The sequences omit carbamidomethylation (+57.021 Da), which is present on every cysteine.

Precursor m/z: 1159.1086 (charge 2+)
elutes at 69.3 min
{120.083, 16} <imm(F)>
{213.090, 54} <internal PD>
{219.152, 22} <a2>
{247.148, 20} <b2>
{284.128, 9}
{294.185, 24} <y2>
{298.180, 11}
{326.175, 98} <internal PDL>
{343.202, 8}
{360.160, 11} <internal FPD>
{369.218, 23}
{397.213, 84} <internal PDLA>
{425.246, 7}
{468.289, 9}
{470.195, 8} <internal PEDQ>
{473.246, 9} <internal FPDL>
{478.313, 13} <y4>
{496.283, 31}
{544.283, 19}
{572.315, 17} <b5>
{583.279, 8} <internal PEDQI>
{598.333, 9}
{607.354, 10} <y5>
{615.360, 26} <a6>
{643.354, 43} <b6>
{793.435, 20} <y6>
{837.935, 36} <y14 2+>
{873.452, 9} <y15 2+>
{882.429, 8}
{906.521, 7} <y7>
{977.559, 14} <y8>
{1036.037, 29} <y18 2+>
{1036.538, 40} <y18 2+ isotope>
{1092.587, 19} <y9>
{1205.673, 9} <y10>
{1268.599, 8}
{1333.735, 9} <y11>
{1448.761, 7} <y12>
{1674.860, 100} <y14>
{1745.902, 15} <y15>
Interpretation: VFPDLAPEDQIDALWEAIFK
Conf.: confident
Mods: none
Elemental formula: C110H161N23O32
Calculated mass: 2316.1678 Da
Matched intensity: 84%
Bonds covered: 13 of 19
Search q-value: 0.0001
Protein match: Aminopeptidase (CNY62_08700, A0A1D2LEI0)
Protein positions: 156-175
Stretches of unproven order: V1-F2, P3-L5, P7-E8, A17-I18, F19-K20

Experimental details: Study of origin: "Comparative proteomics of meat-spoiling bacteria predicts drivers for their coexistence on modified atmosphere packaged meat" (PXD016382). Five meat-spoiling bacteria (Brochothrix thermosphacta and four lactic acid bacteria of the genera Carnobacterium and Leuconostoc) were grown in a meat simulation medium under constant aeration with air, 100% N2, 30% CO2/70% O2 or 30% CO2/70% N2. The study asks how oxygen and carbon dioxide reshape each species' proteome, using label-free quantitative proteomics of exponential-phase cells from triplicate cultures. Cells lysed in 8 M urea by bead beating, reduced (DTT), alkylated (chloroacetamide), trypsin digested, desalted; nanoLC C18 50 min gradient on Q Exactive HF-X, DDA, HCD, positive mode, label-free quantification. Sample details: material: bacterial cells; medium: meat simulation medium; time: exponential growth phase. Protein cleavage by trypsin. Measured on Q Exactive HF-X (HCD).